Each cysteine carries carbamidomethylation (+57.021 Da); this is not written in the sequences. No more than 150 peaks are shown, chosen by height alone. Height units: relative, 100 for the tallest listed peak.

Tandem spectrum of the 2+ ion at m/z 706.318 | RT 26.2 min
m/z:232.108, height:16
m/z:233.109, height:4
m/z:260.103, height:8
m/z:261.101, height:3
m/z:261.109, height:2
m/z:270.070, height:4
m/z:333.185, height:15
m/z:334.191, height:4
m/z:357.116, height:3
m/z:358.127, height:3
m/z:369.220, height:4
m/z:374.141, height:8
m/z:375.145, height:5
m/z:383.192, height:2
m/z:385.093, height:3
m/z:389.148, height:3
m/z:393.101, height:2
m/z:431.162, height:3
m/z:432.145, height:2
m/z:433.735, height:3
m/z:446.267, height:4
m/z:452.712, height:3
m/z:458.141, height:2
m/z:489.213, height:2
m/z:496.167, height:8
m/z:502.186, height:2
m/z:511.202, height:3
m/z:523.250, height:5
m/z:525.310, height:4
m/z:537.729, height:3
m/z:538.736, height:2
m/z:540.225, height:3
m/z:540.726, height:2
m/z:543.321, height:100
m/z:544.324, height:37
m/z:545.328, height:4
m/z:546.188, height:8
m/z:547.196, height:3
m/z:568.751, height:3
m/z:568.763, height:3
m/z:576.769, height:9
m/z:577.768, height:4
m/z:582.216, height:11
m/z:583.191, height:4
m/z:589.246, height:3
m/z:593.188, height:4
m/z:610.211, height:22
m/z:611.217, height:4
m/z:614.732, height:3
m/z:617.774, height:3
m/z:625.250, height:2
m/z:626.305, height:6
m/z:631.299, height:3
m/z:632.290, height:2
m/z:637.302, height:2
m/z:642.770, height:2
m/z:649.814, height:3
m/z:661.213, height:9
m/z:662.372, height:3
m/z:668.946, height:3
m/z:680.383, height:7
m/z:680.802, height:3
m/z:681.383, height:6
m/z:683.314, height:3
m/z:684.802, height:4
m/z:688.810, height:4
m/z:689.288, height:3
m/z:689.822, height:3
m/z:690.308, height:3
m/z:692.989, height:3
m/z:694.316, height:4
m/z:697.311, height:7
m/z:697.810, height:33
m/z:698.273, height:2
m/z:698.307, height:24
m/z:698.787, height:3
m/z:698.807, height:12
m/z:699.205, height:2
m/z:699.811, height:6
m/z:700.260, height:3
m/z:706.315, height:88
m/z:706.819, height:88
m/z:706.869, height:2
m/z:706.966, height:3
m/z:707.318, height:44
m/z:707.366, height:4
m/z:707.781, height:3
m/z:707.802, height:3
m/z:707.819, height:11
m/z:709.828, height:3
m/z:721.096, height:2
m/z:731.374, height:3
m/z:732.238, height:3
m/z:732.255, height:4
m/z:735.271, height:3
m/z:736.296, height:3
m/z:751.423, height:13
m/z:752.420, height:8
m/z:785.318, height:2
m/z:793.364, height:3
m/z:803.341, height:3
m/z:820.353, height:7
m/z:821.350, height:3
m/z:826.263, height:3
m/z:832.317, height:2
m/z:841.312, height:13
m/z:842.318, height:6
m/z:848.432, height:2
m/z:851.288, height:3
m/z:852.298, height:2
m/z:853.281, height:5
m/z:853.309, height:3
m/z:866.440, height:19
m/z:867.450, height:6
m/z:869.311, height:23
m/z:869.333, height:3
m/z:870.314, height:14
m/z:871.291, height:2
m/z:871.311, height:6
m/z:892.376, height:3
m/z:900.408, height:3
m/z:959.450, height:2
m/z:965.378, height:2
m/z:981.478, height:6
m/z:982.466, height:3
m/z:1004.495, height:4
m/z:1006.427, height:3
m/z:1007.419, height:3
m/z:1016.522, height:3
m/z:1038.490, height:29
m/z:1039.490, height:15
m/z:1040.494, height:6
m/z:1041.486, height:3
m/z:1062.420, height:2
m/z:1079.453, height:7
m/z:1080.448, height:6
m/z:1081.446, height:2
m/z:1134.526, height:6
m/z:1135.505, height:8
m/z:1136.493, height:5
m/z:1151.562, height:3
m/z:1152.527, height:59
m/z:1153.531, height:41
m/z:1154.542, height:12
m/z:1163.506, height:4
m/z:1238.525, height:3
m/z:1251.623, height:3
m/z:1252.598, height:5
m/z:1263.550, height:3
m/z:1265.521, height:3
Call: CVNGDDAHPLWK
Assignment confidence: near certain
Modified residues: only the fixed ones; Chemical formula: C61H90N18O19S; Monoisotopic mass: 1410.6350 Da; Matched intensity: 73%; Bonds covered: 11 of 11; Measured neutral mass: 1410.621 Da; Specificity: one end was not made by the enzyme; Residues the ladder does not order: none
Fragment annotation: y4 (543.321) | p++ isotope (706.819) | p++ (706.315) | y10 (1152.527) | p++ 2nd isotope (707.318) | y10 isotope (1153.531) | y4 isotope (544.324) | p-NH3++ (697.810) | y9 (1038.490) | p-NH3++ isotope (698.307) | b8 (869.311) | y7 (866.440) | a2 (232.108) | y9 isotope (1039.490) | y2 (333.185) | b8 isotope (870.314) | y6 (751.423) | a8 (841.312) | y10 2nd isotope (1154.542) | p-NH3++ 2nd isotope (698.807) | y10++ (576.769) | b6 (661.213) | b2 (260.103) | b3 (374.141) | y10-NH3 (1135.505) | b5 (546.188) | y6 isotope (752.420) | b10 (1079.453) | y5 (680.383) | p-H2O++ (697.311) | y9 2nd isotope (1040.494) | b8 2nd isotope (871.311) | y11++ (626.305) | y10-H2O (1134.526) | y5 isotope (681.383) | y7 isotope (867.450) | a8 isotope (842.318) | y8 (981.478) | b10 isotope (1080.448) | b7 (732.255) | y4-H2O (525.310) | y4 2nd isotope (545.328) | y3 (446.267) | y2 isotope (334.191) | b11 (1265.521) | b4 (431.162) | b10++ (540.225) | b3-NH3 (357.116) | y7++ (433.735) | b8-H2O (851.288) | b5 isotope (547.196) | y11 (1251.623) | b8-H2O 2nd isotope (853.309) | b10 2nd isotope (1081.446) | b10-NH3 (1062.420) | b10++ isotope (540.726) | y7-H2O (848.432) | b8-H2O isotope (852.298) | b2 isotope (261.109)

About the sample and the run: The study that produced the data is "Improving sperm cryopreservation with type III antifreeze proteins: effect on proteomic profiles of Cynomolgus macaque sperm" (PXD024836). Washed sperm were sonicated in lysis buffer, and protein was quantified by BCA and digested with trypsin. Peptides were separated on a 25 cm C18 column with a nanoElute UHPLC and analysed label-free on a timsTOF Pro in PASEF mode. Sample conditions: organism: Macaca fascicularis; material: sperm. The proteins underwent trypsin digestion. Spectra from timsTOF Pro.